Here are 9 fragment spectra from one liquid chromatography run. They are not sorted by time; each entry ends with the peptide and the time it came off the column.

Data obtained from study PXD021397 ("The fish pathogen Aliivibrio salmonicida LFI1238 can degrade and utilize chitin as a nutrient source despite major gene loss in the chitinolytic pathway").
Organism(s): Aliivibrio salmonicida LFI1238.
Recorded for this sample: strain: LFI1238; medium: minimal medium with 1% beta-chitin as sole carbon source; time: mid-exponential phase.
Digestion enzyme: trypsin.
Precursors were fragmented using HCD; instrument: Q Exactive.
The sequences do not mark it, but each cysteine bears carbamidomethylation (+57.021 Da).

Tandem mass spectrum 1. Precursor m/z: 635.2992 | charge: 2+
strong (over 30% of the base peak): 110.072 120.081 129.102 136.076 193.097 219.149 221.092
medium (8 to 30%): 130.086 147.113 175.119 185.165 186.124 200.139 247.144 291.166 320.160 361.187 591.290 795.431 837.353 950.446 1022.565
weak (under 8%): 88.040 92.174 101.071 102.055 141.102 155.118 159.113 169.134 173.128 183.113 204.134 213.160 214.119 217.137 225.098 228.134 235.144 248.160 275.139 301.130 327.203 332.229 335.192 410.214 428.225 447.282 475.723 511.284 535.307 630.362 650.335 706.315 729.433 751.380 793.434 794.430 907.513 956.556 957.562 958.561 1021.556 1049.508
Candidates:
- GYVLMDYHSGK	99%
Peaks accounted for: Imm-D = 88.040, Imm-H = 110.072, y1-H2O = 129.102, y1-NH3 = 130.086, Imm-Y = 136.076, y1 = 147.113, y2-H2O = 186.124, a2 = 193.097, y2 = 204.134, b2 = 221.092, y3 = 291.166, b3 = 320.160, y4-H2O = 410.214, y4 = 428.225, y8++ = 475.723, y5 = 591.290, y6 = 706.315, y7 = 837.353, y8 = 950.446, y9 = 1049.508
Retention time: 20.6 min

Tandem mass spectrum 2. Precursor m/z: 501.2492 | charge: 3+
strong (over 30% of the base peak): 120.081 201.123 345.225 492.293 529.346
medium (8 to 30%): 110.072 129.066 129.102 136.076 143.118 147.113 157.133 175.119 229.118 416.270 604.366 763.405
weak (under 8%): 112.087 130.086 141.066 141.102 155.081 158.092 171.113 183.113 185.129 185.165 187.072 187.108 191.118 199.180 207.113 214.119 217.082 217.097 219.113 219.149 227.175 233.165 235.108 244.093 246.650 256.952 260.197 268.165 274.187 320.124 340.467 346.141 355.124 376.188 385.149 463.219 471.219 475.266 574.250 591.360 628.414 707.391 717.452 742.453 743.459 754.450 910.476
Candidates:
- DLFSEFGDVFAVR	99%
Peaks accounted for: Imm-R-NH3 = 112.087, Imm-F = 120.081, internal AV-CO = 143.118, y1-NH3 = 158.092, internal AV = 171.113, y1 = 175.119, internal FA-CO = 191.118, a2 = 201.123, internal FS-CO = 207.113, internal SE = 217.082, internal FS-H2O = 217.097, internal FA = 219.113, b2 = 229.118, internal FS = 235.108, y4++ = 246.650, y2 = 274.187, internal FGD = 320.124, y3 = 345.225, b3 = 376.188, b4 = 463.219, y4-NH3 = 475.266, y4 = 492.293, b5-H2O = 574.250, y5 = 591.360, y7 = 763.405, y8 = 910.476
Retention time: 70.2 min

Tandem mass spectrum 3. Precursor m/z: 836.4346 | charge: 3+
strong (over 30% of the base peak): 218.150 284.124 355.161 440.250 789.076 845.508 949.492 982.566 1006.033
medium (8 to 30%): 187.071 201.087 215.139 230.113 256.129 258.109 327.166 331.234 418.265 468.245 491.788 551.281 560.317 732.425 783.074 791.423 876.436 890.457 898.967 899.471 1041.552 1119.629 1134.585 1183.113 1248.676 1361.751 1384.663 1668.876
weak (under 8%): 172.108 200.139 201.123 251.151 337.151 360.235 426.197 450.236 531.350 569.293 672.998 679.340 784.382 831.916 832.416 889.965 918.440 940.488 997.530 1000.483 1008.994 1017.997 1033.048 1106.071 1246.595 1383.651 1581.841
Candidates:
- AAPGEALTQSGYIEHHLSNLSLAK	99%
Peaks accounted for: internal GE = 187.071, y2-H2O = 200.139, internal EA = 201.087, y2-NH3 = 201.123, internal LT = 215.139, y2 = 218.150, internal TQ = 230.113, internal HL = 251.151, internal GEA = 258.109, internal PGE = 284.124, y3 = 331.234, internal APGE = 355.161, y4 = 418.265, b5 = 426.197, internal PGEAL = 468.245, y9++ = 491.788, y5 = 531.350, y10++ = 560.317, internal PGEALT = 569.293, y7 = 732.425, y22+++ = 789.076, y14++ = 791.423, y8 = 845.508, y16-H2O++ = 889.965, y16-NH3++ = 890.457, y16++ = 898.967, y16++ 13C = 899.471, y17-H2O++ = 940.488, y17++ = 949.492, y9 = 982.566, y18-NH3++ = 997.530, y18++ = 1006.033, y19-NH3++ = 1033.048, y19++ = 1041.552, y20++ = 1106.071, y10 = 1119.629, y21++ = 1134.585, y22++ = 1183.113, y11 = 1248.676, y12 = 1361.751, y14 = 1581.841, y15 = 1668.876
Retention time: 33.4 min

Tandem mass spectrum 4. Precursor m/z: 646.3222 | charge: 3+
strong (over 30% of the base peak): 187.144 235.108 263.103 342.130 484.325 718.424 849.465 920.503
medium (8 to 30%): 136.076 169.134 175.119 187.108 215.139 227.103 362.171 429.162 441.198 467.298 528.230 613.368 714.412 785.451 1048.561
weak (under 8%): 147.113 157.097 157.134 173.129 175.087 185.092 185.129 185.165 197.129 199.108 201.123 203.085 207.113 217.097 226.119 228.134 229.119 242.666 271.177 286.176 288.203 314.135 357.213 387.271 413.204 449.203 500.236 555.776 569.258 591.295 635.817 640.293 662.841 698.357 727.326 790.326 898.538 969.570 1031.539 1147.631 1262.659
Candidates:
- DFVSPEDVQAMAYPVLR	99%
Peaks accounted for: Imm-Y = 136.076, internal SP-CO = 157.097, internal PV-CO = 169.134, y1 = 175.119, internal SP = 185.092, internal VS = 187.108, internal PV = 197.129, internal PE-CO = 199.108, internal AM = 203.085, internal PE = 227.103, internal VQ = 228.134, a2 = 235.108, y4++ = 242.666, b2 = 263.103, y2-NH3 = 271.177, y2 = 288.203, internal SPE = 314.135, internal PED = 342.130, b3 = 362.171, y3 = 387.271, internal VSPE = 413.204, internal SPED = 429.162, internal PEDV = 441.198, b4 = 449.203, y4-NH3 = 467.298, y4 = 484.325, internal PEDVQ = 569.258, internal PEDVQA = 640.293, y6 = 718.424, b7 = 790.326, y7 = 849.465, y8 = 920.503, y9-NH3 = 1031.539, y9 = 1048.561, y10 = 1147.631, y11 = 1262.659
Retention time: 56.6 min

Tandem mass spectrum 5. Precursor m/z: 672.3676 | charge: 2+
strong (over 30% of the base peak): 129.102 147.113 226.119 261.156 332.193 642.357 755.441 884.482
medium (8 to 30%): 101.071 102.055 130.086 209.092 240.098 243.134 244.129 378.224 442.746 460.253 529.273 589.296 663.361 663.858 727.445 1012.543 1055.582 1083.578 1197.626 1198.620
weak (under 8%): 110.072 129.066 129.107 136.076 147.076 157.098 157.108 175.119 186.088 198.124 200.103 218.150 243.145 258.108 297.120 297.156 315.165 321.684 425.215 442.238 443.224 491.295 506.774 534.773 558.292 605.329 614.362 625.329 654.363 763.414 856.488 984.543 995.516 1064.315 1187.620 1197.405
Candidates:
- RAATEIIEQANK	99%
Peaks accounted for: Imm-Q = 101.071, Imm-E = 102.055, y1-H2O = 129.102, y1-NH3 = 130.086, y1 = 147.113, internal AN = 186.088, internal QA = 200.103, internal EQ-H2O = 240.098, internal EI = 243.134, y2-H2O = 243.145, y2-NH3 = 244.129, internal EQ = 258.108, y2 = 261.156, y3-NH3 = 315.165, b6++ = 321.684, y3 = 332.193, b7++ = 378.224, y4-H2O = 442.238, b8++ = 442.746, y4-NH3 = 443.224, y4 = 460.253, b9++ = 506.774, b5 = 529.273, y5 = 589.296, a6 = 614.362, b6-NH3 = 625.329, b6 = 642.357, p-H2O++ = 663.361, p-NH3++ = 663.858, a7 = 727.445, b7 = 755.441, a8 = 856.488, b8 = 884.482, a9 = 984.543, b9-NH3 = 995.516, b9 = 1012.543, a10 = 1055.582, b10 = 1083.578, y11 = 1187.620, b11 = 1197.626, b11 13C = 1198.620
Retention time: 15.2 min

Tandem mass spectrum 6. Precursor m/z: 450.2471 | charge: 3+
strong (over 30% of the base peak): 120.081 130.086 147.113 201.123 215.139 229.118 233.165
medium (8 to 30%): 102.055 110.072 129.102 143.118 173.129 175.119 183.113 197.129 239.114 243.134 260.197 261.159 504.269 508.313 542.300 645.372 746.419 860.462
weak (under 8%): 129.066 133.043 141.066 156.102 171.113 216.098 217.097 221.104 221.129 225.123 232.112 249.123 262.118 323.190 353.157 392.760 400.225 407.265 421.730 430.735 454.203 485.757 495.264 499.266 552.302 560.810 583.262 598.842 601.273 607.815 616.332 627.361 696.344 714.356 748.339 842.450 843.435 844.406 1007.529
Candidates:
- VELFNTHTFIK	99%
Peaks accounted for: Imm-E = 102.055, Imm-H = 110.072, Imm-F = 120.081, y1-H2O = 129.102, y1-NH3 = 130.086, y1 = 147.113, a2 = 201.123, internal EL-CO = 215.139, internal NT = 216.098, internal TH-H2O = 221.104, internal TF-CO = 221.129, internal EL-H2O = 225.123, b2 = 229.118, internal LF-CO = 233.165, internal TH = 239.114, internal EL = 243.134, internal TF = 249.123, y2 = 260.197, internal LF = 261.159, internal FN = 262.118, y5++ = 323.190, internal NTH = 353.157, y3 = 407.265, y7-H2O++ = 421.730, y7++ = 430.735, internal NTHT = 454.203, y8-H2O++ = 495.264, internal HTFI = 499.266, y8++ = 504.269, y4 = 508.313, y9-NH3++ = 552.302, y9++ = 560.810, y10-H2O++ = 616.332, y5-H2O = 627.361, y5 = 645.372, y6 = 746.419, y7-H2O = 842.450, y7-NH3 = 843.435, y7 = 860.462, y8 = 1007.529
Retention time: 31.5 min

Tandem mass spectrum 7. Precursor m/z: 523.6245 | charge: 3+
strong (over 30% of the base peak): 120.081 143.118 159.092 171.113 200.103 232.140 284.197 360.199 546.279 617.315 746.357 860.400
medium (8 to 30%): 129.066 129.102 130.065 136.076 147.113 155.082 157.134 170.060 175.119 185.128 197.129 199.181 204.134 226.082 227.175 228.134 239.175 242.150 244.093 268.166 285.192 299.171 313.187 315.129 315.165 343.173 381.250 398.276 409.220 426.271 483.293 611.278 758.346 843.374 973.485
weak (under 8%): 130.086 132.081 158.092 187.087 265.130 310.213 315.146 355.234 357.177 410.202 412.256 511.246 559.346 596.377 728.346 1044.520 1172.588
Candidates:
- GLLLGAALNEAWQGR	99%
Peaks accounted for: internal GA = 129.066, a2 = 143.118, internal AL-CO = 157.134, y1-NH3 = 158.092, Imm-W = 159.092, b2 = 171.113, y1 = 175.119, internal AL = 185.128, internal LL-CO = 199.181, internal GAA = 200.103, internal NE-H2O = 226.082, internal LL = 227.175, internal LN = 228.134, y2 = 232.140, internal LGA = 242.150, internal NE = 244.093, y4-NH3++ = 265.130, b3 = 284.197, internal ALN = 299.171, internal LGAA = 313.187, internal NEA = 315.129, internal WQ = 315.146, y3-NH3 = 343.173, internal LLGA = 355.234, y3 = 360.199, y4 = 546.279, b7 = 596.377, y5 = 617.315, y6-H2O = 728.346, y6 = 746.357, y7-NH3 = 843.374, y7 = 860.400, y8 = 973.485, y9 = 1044.520, y11 = 1172.588
Likely also present: LDQAAAELFSDFSR [z=3] - b3 = 357.177, y3 = 409.220, y5 = 611.278, y6 = 758.346
Retention time: 49.4 min

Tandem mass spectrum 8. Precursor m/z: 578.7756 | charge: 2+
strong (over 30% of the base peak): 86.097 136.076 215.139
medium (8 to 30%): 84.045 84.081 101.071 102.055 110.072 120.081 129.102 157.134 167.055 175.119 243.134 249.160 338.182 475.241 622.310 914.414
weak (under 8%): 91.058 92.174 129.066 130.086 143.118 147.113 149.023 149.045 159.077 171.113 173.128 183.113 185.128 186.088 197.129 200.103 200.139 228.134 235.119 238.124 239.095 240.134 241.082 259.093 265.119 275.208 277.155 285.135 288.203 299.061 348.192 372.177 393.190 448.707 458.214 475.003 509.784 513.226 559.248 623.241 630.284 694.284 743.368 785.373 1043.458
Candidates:
- LEEYFHYR	99%
Peaks accounted for: Imm-E-H2O = 84.045, Imm-L/I = 86.097, Imm-E = 102.055, Imm-H = 110.072, Imm-F = 120.081, Imm-Y = 136.076, y1 = 175.119, a2 = 215.139, internal EE-H2O = 241.082, b2 = 243.134, internal EE = 259.093, internal FH = 285.135, y2 = 338.182, b3 = 372.177, y5++ = 393.190, y6-H2O++ = 448.707, y3-NH3 = 458.214, y3 = 475.241, y7-H2O++ = 513.226, y4 = 622.310, y5 = 785.373, y6 = 914.414, y7 = 1043.458
Retention time: 21.0 min

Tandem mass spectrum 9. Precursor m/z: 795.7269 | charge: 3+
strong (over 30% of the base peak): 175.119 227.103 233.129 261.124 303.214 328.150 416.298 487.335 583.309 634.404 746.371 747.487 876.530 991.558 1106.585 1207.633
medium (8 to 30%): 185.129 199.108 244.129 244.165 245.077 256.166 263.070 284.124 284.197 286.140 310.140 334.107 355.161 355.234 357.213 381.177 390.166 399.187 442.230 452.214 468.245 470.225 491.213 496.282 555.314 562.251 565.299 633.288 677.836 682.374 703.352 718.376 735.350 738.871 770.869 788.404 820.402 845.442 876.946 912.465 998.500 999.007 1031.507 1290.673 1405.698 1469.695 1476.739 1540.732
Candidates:
- YPETAALVADM[Oxidation]TDDEIFALKR	99%
Peaks accounted for: y1 = 175.119, internal AL = 185.129, internal PE-CO = 199.108, internal PE = 227.103, a2 = 233.129, internal TAA = 244.129, internal DE = 245.077, internal AAL = 256.166, b2 = 261.124, internal DM[Oxidation] = 263.070, internal ALV = 284.197, internal VAD = 286.140, y2 = 303.214, internal PET-H2O = 310.140, internal PET = 328.150, internal ADM[Oxidation] = 334.107, internal AALV = 355.234, internal TAAL = 357.213, b3 = 390.166, internal PETA = 399.187, y3 = 416.298, internal PETAA = 470.225, y4 = 487.335, b4 = 491.213, y8++ = 496.282, b5 = 562.251, internal PETAAL = 583.309, b6 = 633.288, y5 = 634.404, y11++ = 677.836, y12-CH4SO++ = 703.352, a7 = 718.376, y12++ = 735.350, y13-CH4SO++ = 738.871, b7 = 746.371, y6 = 747.487, y13++ = 770.869, y14-CH4SO++ = 788.404, y14++ = 820.402, b8 = 845.442, y7 = 876.530, y15++ = 876.946, y16++ = 912.465, y8 = 991.558, y18++ = 998.500, y18++ 13C = 999.007, b10 = 1031.507, y9 = 1106.585, y10 = 1207.633, y11-CH4SO = 1290.673, y12-CH4SO = 1405.698, y12 = 1469.695, y13-CH4SO = 1476.739, y13 = 1540.732
Retention time: 42.8 min